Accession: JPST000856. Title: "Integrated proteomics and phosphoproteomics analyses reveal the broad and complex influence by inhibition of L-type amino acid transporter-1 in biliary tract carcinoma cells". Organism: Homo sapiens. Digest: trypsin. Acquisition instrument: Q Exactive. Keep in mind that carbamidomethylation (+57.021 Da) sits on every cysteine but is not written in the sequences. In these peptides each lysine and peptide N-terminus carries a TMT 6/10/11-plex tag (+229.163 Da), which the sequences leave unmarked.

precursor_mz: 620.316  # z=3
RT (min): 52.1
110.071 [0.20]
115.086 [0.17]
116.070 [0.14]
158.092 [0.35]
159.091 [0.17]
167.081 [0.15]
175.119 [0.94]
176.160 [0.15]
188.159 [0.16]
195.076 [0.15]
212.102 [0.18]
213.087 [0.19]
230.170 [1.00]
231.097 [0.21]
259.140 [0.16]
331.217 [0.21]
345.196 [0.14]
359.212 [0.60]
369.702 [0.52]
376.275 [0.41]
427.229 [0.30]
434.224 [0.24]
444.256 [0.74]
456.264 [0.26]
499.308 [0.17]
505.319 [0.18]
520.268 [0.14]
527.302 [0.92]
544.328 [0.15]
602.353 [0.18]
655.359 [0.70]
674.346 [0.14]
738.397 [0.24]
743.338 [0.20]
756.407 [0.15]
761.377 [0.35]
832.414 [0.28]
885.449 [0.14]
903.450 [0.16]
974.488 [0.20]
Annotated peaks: {"y(1) +R": 175.119, "y(4) +PAT": 444.256, "y(6) +TE": 674.346, "y(7) +S": 761.377, "y(8) +A": 832.414, "y(9) +A": 903.450, "y(10) +A": 974.488, "b(1) +E": 359.212, "b(2) +P": 456.264, "b(3) +A": 527.302, "b(4) +Q": 655.359, "b(5) +T": 756.407, "b(6) +E": 885.449, "y(1)-NH3": 158.092, "y(2)-NH3": 259.140, "y(4)-NH3": 427.229, "b(5)-H2O": 738.397, "a(1)": 331.217, "a(3)": 499.308, "internal TE-H2O": 213.087, "internal TE": 231.097, "whole tag": 230.170}
Match: EPAQTEAAASTEPATR
Assignment confidence: confident
Mods: only the fixed ones; Elemental formula: C74[13C]4H128N21[15N]O30; Calculated mass: 1857.9271 Da; Intensity explained: 70%; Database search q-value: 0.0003; Protein match: ATP-dependent RNA helicase DDX51 (DDX51, Q8N8A6); Order not fixed by the main ion series: T11-E12, P13-T15